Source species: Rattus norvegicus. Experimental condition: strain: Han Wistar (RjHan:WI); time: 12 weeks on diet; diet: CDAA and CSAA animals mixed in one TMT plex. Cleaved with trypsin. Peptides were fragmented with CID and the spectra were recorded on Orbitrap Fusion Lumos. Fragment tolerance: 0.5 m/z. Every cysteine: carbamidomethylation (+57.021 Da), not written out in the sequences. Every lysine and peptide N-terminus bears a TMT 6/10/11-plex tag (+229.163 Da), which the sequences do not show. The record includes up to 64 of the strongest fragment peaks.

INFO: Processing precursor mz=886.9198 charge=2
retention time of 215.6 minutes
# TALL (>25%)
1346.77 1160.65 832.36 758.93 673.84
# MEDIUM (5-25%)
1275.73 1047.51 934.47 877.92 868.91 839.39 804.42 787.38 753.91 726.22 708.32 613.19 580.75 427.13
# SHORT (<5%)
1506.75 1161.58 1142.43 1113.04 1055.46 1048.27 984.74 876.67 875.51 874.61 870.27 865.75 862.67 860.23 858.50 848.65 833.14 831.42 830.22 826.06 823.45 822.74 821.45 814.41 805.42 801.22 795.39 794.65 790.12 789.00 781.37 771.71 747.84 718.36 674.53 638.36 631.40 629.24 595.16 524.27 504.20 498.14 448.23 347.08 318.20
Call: QCLSSELLDACTF
Certainty: confident, 99%
Monoisotopic mass: 1771.8324 Da
Error: -4.1 ppm
Bond coverage: 9 of 12
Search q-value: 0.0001
Protein's organism: Rattus norvegicus
Observed mass: 1771.825 Da
Termini: one end was not made by the enzyme
Fragment annotation:
427.13,y3
498.14,y4
613.19,y5
726.22,y6
839.39,y7
1055.46,y9
1142.43,y10
631.40,b3
718.36,b4
805.42,b5
934.47,b6
1047.51,b7
1160.65,b8
1275.73,b9
1346.77,b10
1506.75,b11
595.16,y5-H2O
708.32,y6-H2O
821.45,y7-H2O
787.38,b5-H2O
877.92,prec-H2O++
1161.58,b8 isotope